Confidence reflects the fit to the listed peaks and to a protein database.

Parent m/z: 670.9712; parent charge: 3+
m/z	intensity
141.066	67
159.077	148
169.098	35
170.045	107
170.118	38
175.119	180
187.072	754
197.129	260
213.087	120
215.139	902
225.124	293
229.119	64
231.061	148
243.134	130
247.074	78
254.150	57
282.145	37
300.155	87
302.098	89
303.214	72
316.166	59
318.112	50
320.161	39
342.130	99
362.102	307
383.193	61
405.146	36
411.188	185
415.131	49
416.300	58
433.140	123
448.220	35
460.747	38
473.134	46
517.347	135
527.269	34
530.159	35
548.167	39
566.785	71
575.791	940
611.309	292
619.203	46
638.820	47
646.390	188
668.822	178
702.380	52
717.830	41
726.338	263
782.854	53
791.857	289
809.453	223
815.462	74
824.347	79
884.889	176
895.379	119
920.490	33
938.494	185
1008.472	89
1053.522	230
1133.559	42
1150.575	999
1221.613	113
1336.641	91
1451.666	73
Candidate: ELGEMDDAPDEYETLKR
Assignment confidence: almost certain, 99%
PTMs: none
Theoretical neutral mass: 2009.8888 Da
Mass error: +1.5 ppm
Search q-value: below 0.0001
Residues whose order the peaks leave open: E1-L2
Annotated peaks:
ion	m/z
int. GE-CO	159.077
int. AP	169.098
y1	175.119
int. GE	187.072
int. PD	213.087
a2	215.139
b2-H2O	225.124
int. DD	231.061
b2	243.134
int. MD	247.074
b3-H2O	282.145
b3	300.155
int. DDA	302.098
y2	303.214
int. GEM	318.112
int. PDE	342.130
int. MDD	362.102
b4-H2O	411.188
y3	416.300
int. GEMD	433.140
y7-H2O++	460.747
y4	517.347
y8++	527.269
y9-H2O++	566.785
y9++	575.791
y10++	611.309
y5	646.390
y11++	668.822
y12-NH3++	717.830
y12++	726.338
y13-H2O++	782.854
y13++	791.857
y6	809.453
y15++	884.889
y7-H2O	920.490
y7	938.494
y8	1053.522
y9-NH3	1133.559
y9	1150.575
y10	1221.613
y11	1336.641
y12	1451.666

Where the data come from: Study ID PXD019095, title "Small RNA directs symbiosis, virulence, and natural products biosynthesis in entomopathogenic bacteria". The sample derives from Photorhabdus laumondii. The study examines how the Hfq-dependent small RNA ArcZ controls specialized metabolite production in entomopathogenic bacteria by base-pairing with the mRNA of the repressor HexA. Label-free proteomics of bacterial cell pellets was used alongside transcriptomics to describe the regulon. Proteins were digested with trypsin. The instrument in this experiment was Q Exactive.